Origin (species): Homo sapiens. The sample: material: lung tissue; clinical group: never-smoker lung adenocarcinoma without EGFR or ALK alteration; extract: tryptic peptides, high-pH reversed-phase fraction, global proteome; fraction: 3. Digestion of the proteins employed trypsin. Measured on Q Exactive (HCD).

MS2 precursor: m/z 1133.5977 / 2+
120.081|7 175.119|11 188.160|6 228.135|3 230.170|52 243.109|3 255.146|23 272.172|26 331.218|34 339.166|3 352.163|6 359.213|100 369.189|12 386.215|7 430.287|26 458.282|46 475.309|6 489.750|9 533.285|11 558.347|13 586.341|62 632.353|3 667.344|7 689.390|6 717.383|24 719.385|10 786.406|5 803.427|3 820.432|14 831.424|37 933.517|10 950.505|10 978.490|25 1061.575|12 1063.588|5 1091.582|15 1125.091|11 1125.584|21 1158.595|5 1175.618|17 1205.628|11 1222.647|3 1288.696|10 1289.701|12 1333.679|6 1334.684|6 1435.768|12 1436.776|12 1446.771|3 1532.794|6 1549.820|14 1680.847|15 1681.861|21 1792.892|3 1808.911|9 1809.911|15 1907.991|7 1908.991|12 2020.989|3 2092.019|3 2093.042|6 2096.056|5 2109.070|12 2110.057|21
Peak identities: 359.213: b1+, 586.341: b3+, 230.170: intact tag, 458.282: b2+, 831.424: b5+, 331.218: a1+, 272.172: y2+, 430.287: a2+, 978.490: b6+, 717.383: b4+, 255.146: y2-NH3+, 1681.861: y14+ M+1, 1125.584: prec-NH3++ M+1, 1175.618: y10+, 1680.847: y14+, 1809.911: y15+ M+1, 1091.582: b7+, 1549.820: y13+, 820.432: y7+, 558.347: a3+, 1908.991: y16+ M+1, 1436.776: y12+ M+1, 1289.701: y11+ M+1, 1061.575: y9+, 369.189: y3-NH3+, 1435.768: y12+, 1125.091: prec-NH3++, 1205.628: b8+, 175.119: y1+, 533.285: y4+, 950.505: a6+, 933.517: y8+, 719.385: y6+, 1288.696: y11+, 1808.911: y15+, 386.215: y3+, 1907.991: y16+, 120.081: imm. F, 689.390: a4+, 1334.684: b9+ M+1, 1532.794: y13-NH3+, 1333.679: b9+, 1158.595: y10-NH3+, 1063.588: a7+, 243.109: internal NQ, 803.427: a5+, 632.353: y5+, 228.135: internal VQ, 1446.771: b10+
Peptide candidates:
1. [+229.1629]-EVQMNFLNQLTSVFNPR [almost certain, 99%]
Formula: C98[13C]4H161N26[15N]O29S; Theoretical neutral mass: 2265.1779 Da; Precursor error: +1.3 ppm; Explained intensity: 90%; Protein match: E3 ubiquitin-protein ligase UBR4 (UBR4, Q5T4S7); Taxon: Homo sapiens; Precursor neutral mass: 2265.181 Da; Residues the ladder does not order: none